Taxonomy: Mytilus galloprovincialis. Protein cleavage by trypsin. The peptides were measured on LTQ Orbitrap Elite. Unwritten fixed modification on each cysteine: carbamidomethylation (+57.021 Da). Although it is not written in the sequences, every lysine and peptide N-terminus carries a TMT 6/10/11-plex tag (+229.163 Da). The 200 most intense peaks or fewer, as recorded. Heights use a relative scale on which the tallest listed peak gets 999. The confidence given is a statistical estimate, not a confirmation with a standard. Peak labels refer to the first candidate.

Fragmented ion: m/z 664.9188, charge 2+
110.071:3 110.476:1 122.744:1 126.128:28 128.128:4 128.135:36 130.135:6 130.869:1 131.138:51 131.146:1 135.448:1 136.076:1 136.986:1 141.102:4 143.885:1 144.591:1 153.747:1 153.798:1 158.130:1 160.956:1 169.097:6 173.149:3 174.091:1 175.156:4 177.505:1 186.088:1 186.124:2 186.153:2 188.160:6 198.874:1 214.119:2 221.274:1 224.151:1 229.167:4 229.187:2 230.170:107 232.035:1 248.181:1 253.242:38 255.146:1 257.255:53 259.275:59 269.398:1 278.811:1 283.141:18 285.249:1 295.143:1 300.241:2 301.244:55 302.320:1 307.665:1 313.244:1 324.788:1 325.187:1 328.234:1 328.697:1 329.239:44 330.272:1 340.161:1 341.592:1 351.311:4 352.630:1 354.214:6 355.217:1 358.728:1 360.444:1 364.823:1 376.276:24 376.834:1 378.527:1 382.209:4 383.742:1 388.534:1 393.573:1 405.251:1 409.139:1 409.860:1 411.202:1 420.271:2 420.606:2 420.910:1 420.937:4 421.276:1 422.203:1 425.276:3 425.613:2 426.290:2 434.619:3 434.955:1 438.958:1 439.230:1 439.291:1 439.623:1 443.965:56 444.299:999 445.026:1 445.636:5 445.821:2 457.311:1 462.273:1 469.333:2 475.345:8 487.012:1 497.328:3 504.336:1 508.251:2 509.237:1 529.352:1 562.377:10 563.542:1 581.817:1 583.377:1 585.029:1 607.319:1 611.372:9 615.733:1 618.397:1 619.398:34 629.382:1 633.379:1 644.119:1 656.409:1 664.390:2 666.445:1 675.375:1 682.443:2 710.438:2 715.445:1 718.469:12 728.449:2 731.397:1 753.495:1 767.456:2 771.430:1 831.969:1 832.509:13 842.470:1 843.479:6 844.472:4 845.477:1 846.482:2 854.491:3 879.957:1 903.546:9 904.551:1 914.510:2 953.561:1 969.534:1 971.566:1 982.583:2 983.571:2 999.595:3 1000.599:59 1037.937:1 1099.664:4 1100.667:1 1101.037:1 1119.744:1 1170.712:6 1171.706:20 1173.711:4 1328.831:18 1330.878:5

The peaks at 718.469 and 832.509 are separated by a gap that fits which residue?
The match is asparagine (N): gap 114.040, residue mass 114.043.

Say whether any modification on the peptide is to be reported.
None.

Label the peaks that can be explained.
376.276: y1 | 475.345: y2 | 562.377: y3 | 619.398: y4 | 718.469: y5 | 832.509: y6 | 903.546: y7 | 1000.599: y8 | 329.239: b1 | 426.290: b2 | 497.328: b3 | 611.372: b4 | 710.438: b5 | 767.456: b6 | 854.491: b7 | 953.561: b8 | 982.583: y8-H2O | 983.571: y8-NH3 | 301.244: a1 | 469.333: a3 | 583.377: a4 | 682.443: a5 | 656.409: p-NH3²⁺ | 1328.831: p | 230.170: intact tag | 126.128: reporter ion | 128.128: reporter ion | 128.135: reporter ion | 130.135: reporter ion | 131.138: reporter ion | 131.146: reporter ion | 904.551: y7 isotope

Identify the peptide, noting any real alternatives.
VPANVGSVK 99%

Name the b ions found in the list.
b1, b2, b3, b4, b5, b6, b7 and b8.